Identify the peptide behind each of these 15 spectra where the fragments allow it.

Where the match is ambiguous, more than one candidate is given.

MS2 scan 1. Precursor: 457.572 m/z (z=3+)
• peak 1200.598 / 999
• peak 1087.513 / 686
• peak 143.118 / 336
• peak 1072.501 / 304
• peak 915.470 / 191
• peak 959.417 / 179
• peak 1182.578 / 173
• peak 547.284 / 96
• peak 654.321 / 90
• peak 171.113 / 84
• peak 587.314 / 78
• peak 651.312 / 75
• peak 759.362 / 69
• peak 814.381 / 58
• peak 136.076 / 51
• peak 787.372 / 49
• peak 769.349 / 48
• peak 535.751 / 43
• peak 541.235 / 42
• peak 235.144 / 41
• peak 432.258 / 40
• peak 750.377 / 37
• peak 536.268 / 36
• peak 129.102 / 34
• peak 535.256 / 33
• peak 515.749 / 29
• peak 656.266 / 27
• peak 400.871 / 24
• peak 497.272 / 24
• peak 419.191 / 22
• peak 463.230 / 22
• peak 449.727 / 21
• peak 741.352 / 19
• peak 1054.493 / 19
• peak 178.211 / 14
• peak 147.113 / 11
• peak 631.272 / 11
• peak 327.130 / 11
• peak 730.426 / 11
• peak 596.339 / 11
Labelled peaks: 147.113 = y(1) +K, 432.258 = y(3) +RE, 547.284 = y(4) +D, 759.362 = y(6) +PD, 915.470 = y(7) +R, 515.749 = y(8)(2+) +D, 1087.513 = y(9) +G, 1200.598 = y(10) +L, 400.871 = y(10)(3+), 171.113 = b(2) +GL, 129.102 = y(1)-H2O, 741.352 = y(6)-H2O, 449.727 = y(7)-NH3(2+), 535.256 = y(9)-H2O(2+), 535.751 = y(9)-NH3(2+), 1182.578 = y(10)-H2O, 143.118 = a(2)
Top candidate: GLLGDRPDDREK
Est. probability: 99%
Close rivals: none
Elemental formula: C56H95N19O21 | Bonds covered: 8 of 11 | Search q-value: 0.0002 | Order not shown by the fragments: G1-L2, P7-D8, R10-E11

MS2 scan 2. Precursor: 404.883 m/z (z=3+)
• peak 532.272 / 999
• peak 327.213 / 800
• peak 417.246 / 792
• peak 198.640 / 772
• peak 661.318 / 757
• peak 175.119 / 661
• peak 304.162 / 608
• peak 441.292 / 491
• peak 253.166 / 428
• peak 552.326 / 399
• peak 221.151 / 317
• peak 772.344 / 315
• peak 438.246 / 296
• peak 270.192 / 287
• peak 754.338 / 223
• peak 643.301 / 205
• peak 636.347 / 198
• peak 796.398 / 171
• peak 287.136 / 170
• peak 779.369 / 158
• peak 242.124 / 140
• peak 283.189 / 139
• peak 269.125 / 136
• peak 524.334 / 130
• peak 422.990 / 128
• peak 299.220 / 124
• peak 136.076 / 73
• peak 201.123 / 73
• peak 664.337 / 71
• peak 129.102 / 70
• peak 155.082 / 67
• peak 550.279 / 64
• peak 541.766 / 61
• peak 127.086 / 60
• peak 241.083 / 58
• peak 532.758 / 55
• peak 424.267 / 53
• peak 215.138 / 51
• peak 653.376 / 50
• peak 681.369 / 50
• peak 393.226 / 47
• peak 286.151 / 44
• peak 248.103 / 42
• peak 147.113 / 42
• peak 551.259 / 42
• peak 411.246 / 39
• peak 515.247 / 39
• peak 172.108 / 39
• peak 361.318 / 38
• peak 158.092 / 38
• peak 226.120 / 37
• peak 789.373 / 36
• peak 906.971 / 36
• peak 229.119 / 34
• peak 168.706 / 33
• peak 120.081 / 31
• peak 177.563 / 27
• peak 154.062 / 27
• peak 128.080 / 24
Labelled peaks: 175.119 = y(1) +R, 304.162 = y(2) +E, 417.246 = y(3) +I, 532.272 = y(4) +D, 661.318 = y(5) +E, 789.373 = y(6) +Q, 550.279 = y(9)(2+) +RGP, 270.192 = b(2) +LR, 327.213 = b(3) +G, 424.267 = b(4) +P, 552.326 = b(5) +Q, 681.369 = b(6) +E, 796.398 = b(7) +D, 158.092 = y(1)-NH3, 286.151 = y(2)-H2O, 287.136 = y(2)-NH3, 515.247 = y(4)-NH3, 643.301 = y(5)-H2O, 772.344 = y(6)-NH3, 541.766 = y(9)-NH3(2+), 253.166 = b(2)-NH3, 127.086 = b(2)-NH3(2+), 664.337 = b(6)-NH3, 779.369 = b(7)-NH3, 299.220 = a(3), 524.334 = a(5), 653.376 = a(6), 155.082 = internal-GP, 201.123 = internal-DI-CO, 226.120 = internal-PQ, 229.119 = internal-DI
Top candidate: LRGPQEDIER
Est. probability: 99%
Close rivals: none
Elemental formula: C50H85N17O18 | Bonds covered: 9 of 9 | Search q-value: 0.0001 | Order not shown by the fragments: none

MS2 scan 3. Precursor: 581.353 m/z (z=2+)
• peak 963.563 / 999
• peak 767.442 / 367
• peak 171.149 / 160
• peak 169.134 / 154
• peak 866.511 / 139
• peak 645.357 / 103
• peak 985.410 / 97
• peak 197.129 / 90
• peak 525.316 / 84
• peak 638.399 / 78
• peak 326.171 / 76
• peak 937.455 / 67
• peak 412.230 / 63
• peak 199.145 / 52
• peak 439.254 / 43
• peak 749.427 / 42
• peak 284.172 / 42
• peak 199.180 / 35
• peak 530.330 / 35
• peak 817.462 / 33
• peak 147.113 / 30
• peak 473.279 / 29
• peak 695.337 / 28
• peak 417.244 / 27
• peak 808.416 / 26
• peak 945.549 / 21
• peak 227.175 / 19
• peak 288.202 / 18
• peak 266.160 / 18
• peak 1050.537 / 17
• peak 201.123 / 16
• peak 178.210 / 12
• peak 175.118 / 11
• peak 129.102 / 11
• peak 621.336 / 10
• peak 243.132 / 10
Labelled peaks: 147.113 = y(1) +K, 284.172 = y(2) +H, 412.230 = y(4) +GA, 525.316 = y(5) +L, 638.399 = y(6) +I, 767.442 = y(7) +E, 866.511 = y(8) +V, 963.563 = y(9) +P, 199.145 = b(2) +VV, 129.102 = y(1)-H2O, 266.160 = y(2)-H2O, 749.427 = y(7)-H2O, 945.549 = y(9)-H2O, 473.279 = y(9)-H2O(2+), 171.149 = a(2), 169.134 = internal-VP-CO, 197.129 = internal-VP, 199.180 = internal-IL-CO, 227.175 = internal-IL, 243.132 = internal-EI, 326.171 = internal-PVE, 439.254 = internal-PVEI
Top candidate: VVPVEILGAHK
Est. probability: 99%
Close rivals: none
Elemental formula: C54H92N14O14 | Bonds covered: 8 of 10 | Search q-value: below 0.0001 | Order not shown by the fragments: G8-A9

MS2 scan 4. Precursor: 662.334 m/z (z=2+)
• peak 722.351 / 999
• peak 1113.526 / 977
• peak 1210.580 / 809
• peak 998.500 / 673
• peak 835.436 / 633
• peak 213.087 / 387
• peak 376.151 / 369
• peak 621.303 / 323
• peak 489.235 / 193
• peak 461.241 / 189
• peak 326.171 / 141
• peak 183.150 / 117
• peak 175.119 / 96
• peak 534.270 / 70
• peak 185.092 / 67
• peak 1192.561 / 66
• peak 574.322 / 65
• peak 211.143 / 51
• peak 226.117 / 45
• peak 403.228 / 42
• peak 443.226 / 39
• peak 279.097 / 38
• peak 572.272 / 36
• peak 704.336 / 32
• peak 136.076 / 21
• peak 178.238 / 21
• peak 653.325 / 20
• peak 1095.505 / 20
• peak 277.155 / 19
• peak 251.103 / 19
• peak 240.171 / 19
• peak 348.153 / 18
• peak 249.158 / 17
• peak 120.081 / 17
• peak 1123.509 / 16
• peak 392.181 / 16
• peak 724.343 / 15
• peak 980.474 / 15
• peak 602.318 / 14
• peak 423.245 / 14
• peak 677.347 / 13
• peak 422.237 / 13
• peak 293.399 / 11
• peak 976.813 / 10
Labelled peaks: 175.119 = y(1) +R, 403.228 = y(3) +VE, 534.270 = y(4) +M, 621.303 = y(5) +S, 722.351 = y(6) +T, 835.436 = y(7) +L, 998.500 = y(8) +Y, 1113.526 = y(9) +D, 1210.580 = y(10) +P, 211.143 = b(2) +LP, 326.171 = b(3) +D, 489.235 = b(4) +Y, 602.318 = b(5) +L, 704.336 = y(6)-H2O, 1095.505 = y(9)-H2O, 1192.561 = y(10)-H2O, 183.150 = a(2), 461.241 = a(4), 574.322 = a(5), 653.325 = parent-H2O(2+), 185.092 = internal-PD-CO, 213.087 = internal-PD, 249.158 = internal-YL-CO, 251.103 = internal-DY-CO, 277.155 = internal-YL, 279.097 = internal-DY, 376.151 = internal-PDY, 392.181 = internal-DYL, 136.076 = Y immonium
Top candidate: LPDYLTSMVER
Est. probability: 98%
Close rivals: none
Elemental formula: C58H94N14O19S | Bonds covered: 9 of 10 | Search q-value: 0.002 | Order not shown by the fragments: V9-E10

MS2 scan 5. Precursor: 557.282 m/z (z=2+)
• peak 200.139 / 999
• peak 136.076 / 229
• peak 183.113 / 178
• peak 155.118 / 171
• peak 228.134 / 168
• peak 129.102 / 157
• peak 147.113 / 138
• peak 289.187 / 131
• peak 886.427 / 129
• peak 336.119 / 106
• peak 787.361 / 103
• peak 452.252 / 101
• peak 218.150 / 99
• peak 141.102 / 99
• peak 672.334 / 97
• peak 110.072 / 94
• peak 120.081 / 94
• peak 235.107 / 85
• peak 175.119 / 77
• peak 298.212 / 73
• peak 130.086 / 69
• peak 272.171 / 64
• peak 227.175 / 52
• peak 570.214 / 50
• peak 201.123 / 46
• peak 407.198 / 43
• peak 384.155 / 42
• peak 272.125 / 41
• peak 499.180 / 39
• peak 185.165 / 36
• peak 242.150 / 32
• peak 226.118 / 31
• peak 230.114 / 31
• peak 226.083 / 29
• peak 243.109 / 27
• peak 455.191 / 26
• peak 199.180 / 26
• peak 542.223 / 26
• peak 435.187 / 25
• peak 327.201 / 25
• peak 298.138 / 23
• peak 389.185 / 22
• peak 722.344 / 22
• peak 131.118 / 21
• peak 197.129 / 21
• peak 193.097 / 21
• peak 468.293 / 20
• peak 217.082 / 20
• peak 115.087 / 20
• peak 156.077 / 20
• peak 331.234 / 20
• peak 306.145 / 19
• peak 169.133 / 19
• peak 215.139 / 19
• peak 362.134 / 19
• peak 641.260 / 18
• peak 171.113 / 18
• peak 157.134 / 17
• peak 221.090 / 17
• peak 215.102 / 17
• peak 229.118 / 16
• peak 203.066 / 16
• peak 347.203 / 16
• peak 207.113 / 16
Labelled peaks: 147.113 = y(1) +K, 218.150 = y(2) +A, 289.187 = y(3) +A, 452.252 = y(4) +Y, 672.334 = y(6) +GY, 787.361 = y(7) +D, 886.427 = y(8) +V, 228.134 = b(2) +NI, 327.201 = b(3) +V, 129.102 = y(1)-H2O, 130.086 = y(1)-NH3, 201.123 = y(2)-NH3, 200.139 = a(2), 193.097 = internal-GY-CO, 207.113 = internal-YA-CO, 215.102 = internal-VD, 221.090 = internal-GY, 235.107 = internal-YA, 272.125 = internal-VDG, 306.145 = internal-YAA, 336.119 = internal-DGY, 384.155 = internal-GYY, 435.187 = internal-VDGY, 455.191 = internal-GYYA, 499.180 = internal-DGYY, 136.076 = Y immonium
Top candidate: NIVDGYYAAK
Est. probability: 99%
Close rivals: none
Elemental formula: C51H76N12O16 | Bonds covered: 7 of 9 | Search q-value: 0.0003 | Order not shown by the fragments: N1-I2, G5-Y6

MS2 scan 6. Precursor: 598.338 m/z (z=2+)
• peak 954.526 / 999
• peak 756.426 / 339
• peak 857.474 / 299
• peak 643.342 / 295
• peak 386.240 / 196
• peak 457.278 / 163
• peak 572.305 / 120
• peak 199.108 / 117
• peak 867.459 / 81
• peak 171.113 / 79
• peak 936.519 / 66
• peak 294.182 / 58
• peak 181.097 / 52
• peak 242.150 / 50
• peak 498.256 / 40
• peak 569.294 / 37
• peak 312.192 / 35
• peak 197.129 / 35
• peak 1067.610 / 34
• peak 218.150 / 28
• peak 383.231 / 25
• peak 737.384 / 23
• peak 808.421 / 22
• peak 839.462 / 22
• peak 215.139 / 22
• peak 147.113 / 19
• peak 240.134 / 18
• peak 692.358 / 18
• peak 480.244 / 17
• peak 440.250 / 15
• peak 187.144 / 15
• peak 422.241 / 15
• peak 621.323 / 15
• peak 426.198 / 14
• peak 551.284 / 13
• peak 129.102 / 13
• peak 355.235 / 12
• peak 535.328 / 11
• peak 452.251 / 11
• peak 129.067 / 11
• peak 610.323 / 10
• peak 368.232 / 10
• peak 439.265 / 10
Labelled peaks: 147.113 = y(1) +K, 218.150 = y(2) +A, 386.240 = y(4) +PA, 457.278 = y(5) +A, 572.305 = y(6) +D, 643.342 = y(7) +A, 756.426 = y(8) +L, 857.474 = y(9) +T, 954.526 = y(10) +P, 1067.610 = y(11) +L, 129.067 = b(2) +GA, 242.150 = b(3) +L, 440.250 = b(5) +PT, 129.102 = y(1)-H2O, 368.232 = y(4)-H2O, 839.462 = y(9)-H2O, 936.519 = y(10)-H2O, 422.241 = b(5)-H2O, 535.328 = b(6)-H2O, 171.113 = internal-PT-CO, 181.097 = internal-PT-H2O, 187.144 = internal-TL-CO, 197.129 = internal-TL-H2O, 199.108 = internal-PT, 215.139 = internal-TL, 240.134 = internal-APA, 294.182 = internal-LPT-H2O, 312.192 = internal-LPT, 383.231 = internal-ALPT, 498.256 = internal-PTLAD, 569.294 = internal-PTLADA
Top candidate: GALPTLADAPAAK
Est. probability: 99%
Close rivals: none
Elemental formula: C53H90N14O17 | Bonds covered: 10 of 12 | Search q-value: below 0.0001 | Order not shown by the fragments: G1-A2, P10-A11

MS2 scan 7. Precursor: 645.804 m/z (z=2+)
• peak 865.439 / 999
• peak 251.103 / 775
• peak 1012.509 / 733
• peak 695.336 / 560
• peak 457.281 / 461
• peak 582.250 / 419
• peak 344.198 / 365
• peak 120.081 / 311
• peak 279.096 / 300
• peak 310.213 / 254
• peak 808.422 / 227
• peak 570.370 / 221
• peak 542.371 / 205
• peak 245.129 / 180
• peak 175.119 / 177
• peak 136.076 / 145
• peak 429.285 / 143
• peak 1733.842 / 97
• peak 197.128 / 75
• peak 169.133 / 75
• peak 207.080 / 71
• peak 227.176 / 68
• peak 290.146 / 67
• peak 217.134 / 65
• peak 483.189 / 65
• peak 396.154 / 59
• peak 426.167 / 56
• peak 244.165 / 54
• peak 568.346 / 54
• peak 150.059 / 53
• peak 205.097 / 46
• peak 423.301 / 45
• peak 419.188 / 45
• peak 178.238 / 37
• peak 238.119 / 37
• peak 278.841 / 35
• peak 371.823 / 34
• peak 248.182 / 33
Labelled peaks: 175.119 = y(1) +R, 290.146 = y(2) +D, 419.188 = y(3) +E, 582.250 = y(4) +Y, 695.336 = y(5) +L, 808.422 = y(6) +L, 865.439 = y(7) +G, 1012.509 = y(8) +F, 279.096 = b(2) +DY, 426.167 = b(3) +F, 483.189 = b(4) +G, 251.103 = a(2), 205.097 = internal-FG, 227.176 = internal-LL, 120.081 = F immonium, 136.076 = Y immonium
Top candidate: DYFGLLYEDR
Est. probability: 99%
Close rivals: none
Elemental formula: C60H83N13O19 | Bonds covered: 8 of 9 | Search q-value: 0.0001 | Order not shown by the fragments: D1-Y2

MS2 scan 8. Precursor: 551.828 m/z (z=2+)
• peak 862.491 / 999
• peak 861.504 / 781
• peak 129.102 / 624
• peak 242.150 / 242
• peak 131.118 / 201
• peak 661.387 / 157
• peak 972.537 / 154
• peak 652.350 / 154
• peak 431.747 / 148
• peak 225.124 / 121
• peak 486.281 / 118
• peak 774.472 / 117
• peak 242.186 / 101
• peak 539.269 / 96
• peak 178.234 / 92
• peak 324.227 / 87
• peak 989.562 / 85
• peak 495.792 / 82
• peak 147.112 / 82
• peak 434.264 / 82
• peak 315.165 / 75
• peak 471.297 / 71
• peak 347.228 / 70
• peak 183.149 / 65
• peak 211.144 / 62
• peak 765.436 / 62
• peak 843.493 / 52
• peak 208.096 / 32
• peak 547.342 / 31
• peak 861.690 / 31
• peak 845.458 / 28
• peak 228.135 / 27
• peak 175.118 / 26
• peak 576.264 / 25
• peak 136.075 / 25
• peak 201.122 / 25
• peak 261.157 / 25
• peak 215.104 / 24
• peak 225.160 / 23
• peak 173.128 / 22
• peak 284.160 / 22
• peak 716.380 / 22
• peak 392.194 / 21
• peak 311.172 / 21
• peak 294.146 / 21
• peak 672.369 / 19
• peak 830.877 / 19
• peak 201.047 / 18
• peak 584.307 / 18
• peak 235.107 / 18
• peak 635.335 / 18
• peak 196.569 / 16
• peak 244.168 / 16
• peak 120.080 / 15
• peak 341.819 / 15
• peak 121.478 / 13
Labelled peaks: 147.112 = y(1) +K, 347.228 = y(3) +SL, 434.264 = y(4) +S, 547.342 = y(5) +I, 661.387 = y(6) +N, 774.472 = y(7) +I, 861.504 = y(8) +S, 989.562 = y(9) +Q, 242.150 = b(2) +LQ, 129.102 = y(1)-H2O, 242.186 = y(2)-H2O, 843.493 = y(8)-H2O, 972.537 = y(9)-NH3, 486.281 = y(9)-H2O(2+), 225.124 = b(2)-NH3, 311.172 = b(3)-H2O, 315.165 = internal-SIN
Top candidate: LQSINISSLK
Est. probability: 99%
Close rivals: none
Elemental formula: C48H87N13O16 | Bonds covered: 8 of 9 | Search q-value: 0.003 | Order not shown by the fragments: S8-L9

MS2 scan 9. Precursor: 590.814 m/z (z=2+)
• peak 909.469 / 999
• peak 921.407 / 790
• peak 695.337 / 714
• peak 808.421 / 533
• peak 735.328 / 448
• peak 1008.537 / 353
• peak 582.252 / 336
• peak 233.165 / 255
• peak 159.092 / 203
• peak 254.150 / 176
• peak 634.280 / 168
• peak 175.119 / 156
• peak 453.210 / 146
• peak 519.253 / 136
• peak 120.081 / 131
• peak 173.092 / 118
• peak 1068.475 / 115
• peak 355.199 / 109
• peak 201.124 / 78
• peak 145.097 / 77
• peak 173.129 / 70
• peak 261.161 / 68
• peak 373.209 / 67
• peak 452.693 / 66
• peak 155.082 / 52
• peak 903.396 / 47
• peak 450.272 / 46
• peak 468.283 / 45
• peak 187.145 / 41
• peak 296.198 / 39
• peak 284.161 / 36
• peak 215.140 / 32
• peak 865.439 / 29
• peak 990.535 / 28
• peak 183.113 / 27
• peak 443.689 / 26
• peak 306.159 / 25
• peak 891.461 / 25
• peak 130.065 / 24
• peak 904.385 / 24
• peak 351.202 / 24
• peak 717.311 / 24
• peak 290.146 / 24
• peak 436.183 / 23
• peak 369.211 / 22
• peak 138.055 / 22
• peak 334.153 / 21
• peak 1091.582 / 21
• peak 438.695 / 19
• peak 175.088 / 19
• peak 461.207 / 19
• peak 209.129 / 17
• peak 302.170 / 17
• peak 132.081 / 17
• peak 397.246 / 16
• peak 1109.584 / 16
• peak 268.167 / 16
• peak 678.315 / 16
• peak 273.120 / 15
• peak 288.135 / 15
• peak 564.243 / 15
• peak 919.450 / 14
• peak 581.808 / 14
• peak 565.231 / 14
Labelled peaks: 175.119 = y(1) +R, 290.146 = y(2) +D, 453.210 = y(3) +Y, 582.252 = y(4) +E, 695.337 = y(5) +L, 808.421 = y(6) +L, 909.469 = y(7) +T, 1008.537 = y(8) +V, 1109.584 = y(9) +T, 173.092 = b(2) +AT, 373.209 = b(4) +VT, 273.120 = y(2)-NH3, 436.183 = y(3)-NH3, 564.243 = y(4)-H2O, 565.231 = y(4)-NH3, 678.315 = y(5)-NH3, 891.461 = y(7)-H2O, 990.535 = y(8)-H2O, 1091.582 = y(9)-H2O, 155.082 = b(2)-H2O, 254.150 = b(3)-H2O, 355.199 = b(4)-H2O, 468.283 = b(5)-H2O, 145.097 = a(2), 581.808 = parent-H2O(2+), 173.129 = internal-TV-CO, 183.113 = internal-TV-H2O, 187.145 = internal-TL-CO, 201.124 = internal-TV, 215.140 = internal-TL, 284.161 = internal-TVT-H2O, 302.170 = internal-TVT
Top candidate: ATVTLLEYDR
Est. probability: 99%
Close rivals: none
Elemental formula: C52H85N13O18 | Bonds covered: 9 of 9 | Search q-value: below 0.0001 | Order not shown by the fragments: none

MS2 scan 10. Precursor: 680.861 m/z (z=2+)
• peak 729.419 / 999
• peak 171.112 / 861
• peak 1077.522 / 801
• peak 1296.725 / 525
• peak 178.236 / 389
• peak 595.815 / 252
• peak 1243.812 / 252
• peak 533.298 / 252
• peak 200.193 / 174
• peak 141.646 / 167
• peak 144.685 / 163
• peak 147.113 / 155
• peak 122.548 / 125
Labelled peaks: 147.113 = y(1) +K, 533.298 = y(4) +KEE, 729.419 = y(6) +PV, 1077.522 = y(9) +SNM[+15.9949], 595.815 = y(10)(2+) +L, 171.112 = b(2) +VA
Top candidate: VALSNM[+15.9949]PVKEEK
Est. probability: 90%
Close rivals: none
Elemental formula: C58H101N15O20S | Bonds covered: 5 of 11 | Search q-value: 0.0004 | Order not shown by the fragments: V1-A2, S4-M6, P7-V8, K9-E11

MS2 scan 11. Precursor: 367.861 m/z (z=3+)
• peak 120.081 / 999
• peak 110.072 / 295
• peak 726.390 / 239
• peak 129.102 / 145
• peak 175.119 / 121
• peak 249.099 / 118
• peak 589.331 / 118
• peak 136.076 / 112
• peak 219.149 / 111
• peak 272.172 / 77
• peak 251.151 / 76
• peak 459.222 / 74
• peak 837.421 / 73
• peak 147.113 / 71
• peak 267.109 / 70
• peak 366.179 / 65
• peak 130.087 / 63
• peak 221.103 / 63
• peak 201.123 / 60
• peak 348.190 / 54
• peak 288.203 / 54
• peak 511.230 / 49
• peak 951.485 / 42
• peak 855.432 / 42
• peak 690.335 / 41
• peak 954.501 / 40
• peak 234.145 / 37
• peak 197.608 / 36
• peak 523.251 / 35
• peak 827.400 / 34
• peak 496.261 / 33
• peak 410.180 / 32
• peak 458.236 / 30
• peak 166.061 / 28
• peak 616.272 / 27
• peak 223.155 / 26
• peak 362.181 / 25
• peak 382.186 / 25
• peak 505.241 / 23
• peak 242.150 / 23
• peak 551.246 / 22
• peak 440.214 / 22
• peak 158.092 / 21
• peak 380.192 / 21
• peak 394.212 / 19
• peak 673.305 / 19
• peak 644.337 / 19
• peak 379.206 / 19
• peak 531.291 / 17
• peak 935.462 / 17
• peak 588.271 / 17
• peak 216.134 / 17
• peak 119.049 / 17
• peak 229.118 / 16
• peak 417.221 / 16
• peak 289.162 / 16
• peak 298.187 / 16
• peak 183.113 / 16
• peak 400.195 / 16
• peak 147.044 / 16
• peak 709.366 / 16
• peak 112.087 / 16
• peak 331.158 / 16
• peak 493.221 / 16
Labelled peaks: 147.113 = y(1) +K, 234.145 = y(2) +S, 348.190 = y(3) +N, 589.331 = y(5) +LQ, 726.390 = y(6) +H, 855.432 = y(7) +E, 954.501 = y(8) +V, 129.102 = y(1)-H2O, 130.087 = y(1)-NH3, 216.134 = y(2)-H2O, 331.158 = y(3)-NH3, 458.236 = y(4)-H2O, 459.222 = y(4)-NH3, 709.366 = y(6)-NH3, 837.421 = y(7)-H2O, 219.149 = a(2), 362.181 = parent-NH3(3+), 201.123 = internal-VE-CO, 223.155 = internal-HL-CO, 229.118 = internal-VE, 242.150 = internal-LQ, 249.099 = internal-EH-H2O, 251.151 = internal-HL, 267.109 = internal-EH, 366.179 = internal-VEH, 379.206 = internal-HLQ, 380.192 = internal-EHL, 110.072 = H immonium, 120.081 = F immonium
Top candidate: FVEHLQNSK
Est. probability: 99%
Close rivals: none
Elemental formula: C49H76N14O15 | Bonds covered: 7 of 8 | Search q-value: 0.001 | Order not shown by the fragments: L5-Q6

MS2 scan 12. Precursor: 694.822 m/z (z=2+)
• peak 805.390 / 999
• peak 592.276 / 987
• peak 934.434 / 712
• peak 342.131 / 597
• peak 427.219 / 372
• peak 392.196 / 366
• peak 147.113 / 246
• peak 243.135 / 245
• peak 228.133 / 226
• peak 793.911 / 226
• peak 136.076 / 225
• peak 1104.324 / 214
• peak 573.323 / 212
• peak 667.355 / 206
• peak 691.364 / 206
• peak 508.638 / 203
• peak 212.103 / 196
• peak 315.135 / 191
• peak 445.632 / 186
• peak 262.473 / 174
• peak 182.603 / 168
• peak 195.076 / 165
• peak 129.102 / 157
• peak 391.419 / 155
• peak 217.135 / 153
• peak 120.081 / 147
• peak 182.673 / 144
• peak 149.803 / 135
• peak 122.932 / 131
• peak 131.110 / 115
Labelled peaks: 147.113 = y(1) +K, 392.196 = y(3) +NM, 592.276 = y(5) +AE, 805.390 = y(7) +NV, 934.434 = y(8) +E, 342.131 = b(3) +[-17.0265]-QTE, 129.102 = y(1)-H2O, 195.076 = b(2)-H2O, 243.135 = internal-EL
Top candidate: [-17.0265]-QTELENVAENMK
Est. probability: 99%
Close rivals: none
Elemental formula: C57H93N15O23S | Bonds covered: 6 of 11 | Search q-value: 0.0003 | Order not shown by the fragments: Q1-E3, N6-V7, A8-E9, N10-M11

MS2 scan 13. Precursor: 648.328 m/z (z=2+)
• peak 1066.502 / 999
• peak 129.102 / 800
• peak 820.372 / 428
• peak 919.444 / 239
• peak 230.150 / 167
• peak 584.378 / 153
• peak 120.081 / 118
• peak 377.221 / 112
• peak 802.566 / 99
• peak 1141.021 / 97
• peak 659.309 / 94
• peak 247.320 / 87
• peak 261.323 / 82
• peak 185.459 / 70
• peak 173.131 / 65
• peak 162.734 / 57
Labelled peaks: 820.372 = y(7), 919.444 = y(8) +V, 1066.502 = y(9) +F, 230.150 = b(2) +TK, 377.221 = b(3) +F, 129.102 = y(1)-H2O, 120.081 = F immonium
Top candidate: TKFVTDDDLNK
Est. probability: 90%
Close rivals: none
Elemental formula: C56H90N14O21 | Bonds covered: 3 of 10 | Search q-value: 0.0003 | Order not shown by the fragments: T1-K2, T5-K11

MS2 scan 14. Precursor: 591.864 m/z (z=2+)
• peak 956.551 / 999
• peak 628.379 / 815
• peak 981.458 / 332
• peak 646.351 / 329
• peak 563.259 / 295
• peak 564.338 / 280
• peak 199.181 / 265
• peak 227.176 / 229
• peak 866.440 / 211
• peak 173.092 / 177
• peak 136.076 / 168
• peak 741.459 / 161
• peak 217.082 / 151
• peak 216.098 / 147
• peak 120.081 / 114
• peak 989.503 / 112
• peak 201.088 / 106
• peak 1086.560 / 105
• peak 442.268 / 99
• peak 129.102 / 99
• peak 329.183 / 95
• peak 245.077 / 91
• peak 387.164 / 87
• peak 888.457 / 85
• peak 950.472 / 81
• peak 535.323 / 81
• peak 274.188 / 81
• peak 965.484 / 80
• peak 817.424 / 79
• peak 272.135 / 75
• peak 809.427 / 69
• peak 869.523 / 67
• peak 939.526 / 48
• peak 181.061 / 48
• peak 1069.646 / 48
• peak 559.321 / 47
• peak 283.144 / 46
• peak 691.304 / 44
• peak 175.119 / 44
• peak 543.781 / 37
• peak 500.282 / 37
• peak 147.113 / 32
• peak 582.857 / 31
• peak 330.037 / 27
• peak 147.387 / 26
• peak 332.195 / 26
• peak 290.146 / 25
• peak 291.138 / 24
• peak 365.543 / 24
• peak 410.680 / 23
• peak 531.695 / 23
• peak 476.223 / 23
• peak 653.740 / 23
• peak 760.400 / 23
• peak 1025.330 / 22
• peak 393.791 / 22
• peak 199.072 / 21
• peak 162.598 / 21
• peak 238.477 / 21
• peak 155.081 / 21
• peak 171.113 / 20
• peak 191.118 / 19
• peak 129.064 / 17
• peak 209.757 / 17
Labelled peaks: 147.113 = y(1) +K, 628.379 = y(5), 741.459 = y(6) +I, 869.523 = y(7) +Q, 956.551 = y(8) +S, 1069.646 = y(9) +L, 535.323 = y(9)(2+), 227.176 = b(2) +IL, 442.268 = b(4) +SQ, 129.102 = y(1)-H2O, 939.526 = y(8)-NH3, 199.181 = a(2), 582.857 = parent-H2O(2+), 216.098 = internal-SQ, 272.135 = internal-RD, 329.183 = internal-LSQ
Top candidate: ILSQIPLRDK
Est. probability: 99%
Close rivals: none
Elemental formula: C53H95N15O15 | Bonds covered: 6 of 9 | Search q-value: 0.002 | Order not shown by the fragments: P6-D9

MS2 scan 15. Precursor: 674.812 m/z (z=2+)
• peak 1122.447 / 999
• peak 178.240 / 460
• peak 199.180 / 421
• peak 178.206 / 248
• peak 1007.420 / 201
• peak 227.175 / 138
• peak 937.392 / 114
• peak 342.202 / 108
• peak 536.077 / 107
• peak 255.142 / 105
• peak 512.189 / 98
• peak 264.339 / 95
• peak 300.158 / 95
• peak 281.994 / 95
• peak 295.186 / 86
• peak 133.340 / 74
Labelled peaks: 1007.420 = y(9), 1122.447 = y(10) +D, 227.175 = b(2) +LI, 342.202 = b(3) +D, 255.142 = y(2)-NH3, 199.180 = a(2)
Top candidate: LIDAC[+57.0215]NESSSPR
Est. probability: 60%
Close rivals: something else [40%]

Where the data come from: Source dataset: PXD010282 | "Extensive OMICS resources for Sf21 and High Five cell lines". Organisms in this study: Spodoptera frugiperda and Trichoplusia ni. Proteolysis was carried out with trypsin. Peaks come from MaxQuant's processed lists, in which most multiply charged fragments are given as 1+.